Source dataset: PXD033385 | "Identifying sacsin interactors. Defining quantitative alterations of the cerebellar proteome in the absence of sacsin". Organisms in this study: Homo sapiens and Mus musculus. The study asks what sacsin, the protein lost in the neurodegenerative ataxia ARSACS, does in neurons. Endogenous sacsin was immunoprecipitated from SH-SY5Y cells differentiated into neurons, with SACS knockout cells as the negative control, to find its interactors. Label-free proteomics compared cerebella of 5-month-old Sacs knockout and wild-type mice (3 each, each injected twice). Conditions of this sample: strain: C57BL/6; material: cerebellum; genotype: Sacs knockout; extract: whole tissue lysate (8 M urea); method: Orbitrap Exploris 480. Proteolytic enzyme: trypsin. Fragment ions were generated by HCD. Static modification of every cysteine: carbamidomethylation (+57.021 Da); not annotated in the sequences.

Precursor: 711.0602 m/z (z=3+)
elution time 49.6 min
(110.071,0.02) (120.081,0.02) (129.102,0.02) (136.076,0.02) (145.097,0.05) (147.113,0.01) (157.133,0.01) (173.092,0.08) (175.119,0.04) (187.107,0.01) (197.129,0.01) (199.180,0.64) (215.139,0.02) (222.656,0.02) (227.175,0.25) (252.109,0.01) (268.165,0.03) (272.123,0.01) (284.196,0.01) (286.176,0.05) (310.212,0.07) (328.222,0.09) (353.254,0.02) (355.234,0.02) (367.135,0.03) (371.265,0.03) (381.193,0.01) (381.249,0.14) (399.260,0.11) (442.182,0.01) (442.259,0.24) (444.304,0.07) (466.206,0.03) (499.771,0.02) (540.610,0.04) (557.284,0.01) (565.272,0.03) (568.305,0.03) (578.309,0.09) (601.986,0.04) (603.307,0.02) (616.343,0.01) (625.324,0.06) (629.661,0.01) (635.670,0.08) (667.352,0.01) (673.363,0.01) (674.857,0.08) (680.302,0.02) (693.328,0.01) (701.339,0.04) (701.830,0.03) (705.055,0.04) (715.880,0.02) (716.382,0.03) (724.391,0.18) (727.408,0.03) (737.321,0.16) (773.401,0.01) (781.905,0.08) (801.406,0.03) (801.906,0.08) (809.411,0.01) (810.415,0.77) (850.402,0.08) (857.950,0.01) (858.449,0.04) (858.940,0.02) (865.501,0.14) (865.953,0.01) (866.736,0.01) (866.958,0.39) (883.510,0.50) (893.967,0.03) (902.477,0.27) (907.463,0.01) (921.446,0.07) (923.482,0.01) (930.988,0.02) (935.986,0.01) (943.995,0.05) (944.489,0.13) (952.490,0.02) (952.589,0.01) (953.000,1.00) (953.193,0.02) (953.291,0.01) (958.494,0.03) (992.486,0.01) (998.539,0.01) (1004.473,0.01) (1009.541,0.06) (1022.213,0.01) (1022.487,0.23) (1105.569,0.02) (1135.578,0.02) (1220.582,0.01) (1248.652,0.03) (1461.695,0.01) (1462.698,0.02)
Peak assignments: y1 175.119, y3 444.304, y3++ 222.656, y8 883.510, y8++ 442.259, y9 998.539, y9++ 499.771, y10++ 568.305, y11++ 625.324, y12++ 674.857, y13++ 724.391, y14++ 781.905, y15++ 810.415, y16++ 866.958, y17++ 902.477, y17+++ 601.986, y18++ 953.000, y18+++ 635.670, y19++ 1009.541, b2 227.175, b3 328.222, b4 399.260, b12 1248.652, b13++ 673.363, y8-H2O 865.501, y13-NH3++ 715.880, y15-H2O++ 801.406, y15-NH3++ 801.906, y16-H2O++ 857.950, y16-NH3++ 858.449, y17-NH3++ 893.967, y18-H2O++ 943.995, y18-NH3++ 944.489, b3-H2O 310.212, b4-H2O 381.249, a2 199.180, a4 371.265, precursor-H2O+++ 705.055, TA-CO internal 145.097, TA internal 173.092, IT-H2O internal 197.129, IT internal 215.139, NH internal 252.109, PAV internal 268.165, GDV internal 272.123, ITA internal 286.176, NHD internal 367.135, VNHD internal 466.206, immonium H 110.071, y13-NH3++ isotope 716.382
First choice: LITAIGDVVNHDPAVGDRLR 99%
Modified residues: none
Backbone bonds with an ion: 15 of 19
Source protein: Glycogen phosphorylase, muscle form (Pygm, Q9WUB3)
Protein positions: 623-642
Neutral mass: 2130.159 Da